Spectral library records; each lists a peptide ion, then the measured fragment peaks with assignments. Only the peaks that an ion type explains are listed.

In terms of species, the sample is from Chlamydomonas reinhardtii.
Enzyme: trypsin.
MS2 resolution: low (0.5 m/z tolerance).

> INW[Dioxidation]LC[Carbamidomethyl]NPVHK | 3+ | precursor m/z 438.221
[
* 147.0 24 = y1
* 228.1 91 = b2
* 284.2 31 = y2
* 377.8 110 = y6++
* 446.2 81 = b3
* 480.2 195 = y4
* 481.2 43 = y4 isotope
* 534.9 180 = y8-NH3++
* 542.2 26 = b4-NH3
* 543.4 877 = y8++
* 559.2 90 = b4
* 560.3 39 = b4 isotope
* 591.9 234 = y9-NH3++
* 594.3 84 = y5
* 595.3 40 = y5 isotope
* 600.2 1000 = y9++
* 719.3 30 = b5
* 754.4 28 = y6
]
Estimated confidence: 0.90